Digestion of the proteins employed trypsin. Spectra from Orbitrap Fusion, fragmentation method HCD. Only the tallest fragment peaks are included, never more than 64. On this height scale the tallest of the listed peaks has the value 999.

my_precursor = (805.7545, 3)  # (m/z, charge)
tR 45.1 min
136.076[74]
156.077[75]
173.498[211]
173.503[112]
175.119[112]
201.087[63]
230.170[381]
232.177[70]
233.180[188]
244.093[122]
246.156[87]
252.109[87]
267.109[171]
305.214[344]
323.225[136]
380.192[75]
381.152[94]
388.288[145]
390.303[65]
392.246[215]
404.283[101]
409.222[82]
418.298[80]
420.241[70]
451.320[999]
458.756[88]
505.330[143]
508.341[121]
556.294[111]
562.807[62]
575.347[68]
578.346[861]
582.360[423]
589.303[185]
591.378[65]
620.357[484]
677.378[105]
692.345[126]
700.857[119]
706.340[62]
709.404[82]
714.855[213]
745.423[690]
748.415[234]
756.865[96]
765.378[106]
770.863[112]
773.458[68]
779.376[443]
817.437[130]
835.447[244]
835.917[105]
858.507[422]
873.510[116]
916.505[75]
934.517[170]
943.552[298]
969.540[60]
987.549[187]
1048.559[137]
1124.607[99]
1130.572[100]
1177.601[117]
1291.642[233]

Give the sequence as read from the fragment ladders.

Charge 3+ and m/z 805.7545 put the neutral mass of the precursor at 2414.242 Da.

Take water plus a proton (19.018) as the start and read the y series from the C-terminus:
y1 451.320: +432.302 = K(+304.21)
y2 582.360: +131.040 = M
y3 745.423: +163.063 = Y
y4 858.507: +113.084 = L/I
y5 987.549: +129.042 = E
y6 1124.607: +137.058 = H
Intact peptide (MH+) less the final y ion: 1290.64 = a gap of unknown composition

b series, N-terminal residue first, counted from a proton (1.007):
b1 392.246: +391.239 = S with the terminal +304.21
b2 505.330: +113.084 = L/I
b3 620.357: +115.027 = D
b4 677.378: +57.021 = G
b5 748.415: +71.037 = A
b6 835.447: +87.032 = S
b7 934.517: +99.070 = V
b8 1048.559: +114.042 = N
b9 1177.601: +129.042 = E
b10 1291.642: +114.041 = N

It matches [+304.2071]-SLDGASVNENHEIYMK[+304.2071], which is 2414.240 Da by calculation. Caveat: nothing in these steps tells L from I.

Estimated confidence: confident, 99%
Matched peaks: 451.320 = y1+ | 582.360 = y2+ | 745.423 = y3+ | 858.507 = y4+ | 987.549 = y5+ | 1124.607 = y6+ | 562.807 = y6++ | 392.246 = b1+ | 505.330 = b2+ | 620.357 = b3+ | 677.378 = b4+ | 748.415 = b5+ | 835.447 = b6+ | 934.517 = b7+ | 1048.559 = b8+ | 1177.601 = b9+ | 1291.642 = b10+ | 714.855 = b11++ | 779.376 = b12++ | 835.917 = b13++ | 969.540 = y5-H2O+ | 817.437 = b6-H2O+ | 916.505 = b7-H2O+ | 706.340 = b11-NH3++ | 770.863 = b12-NH3++ | 244.093 = internal NE | 252.109 = internal NH | 267.109 = internal HE | 380.192 = internal HEI | 381.152 = internal ENH | 136.076 = imm. Y | 305.214 = intact tag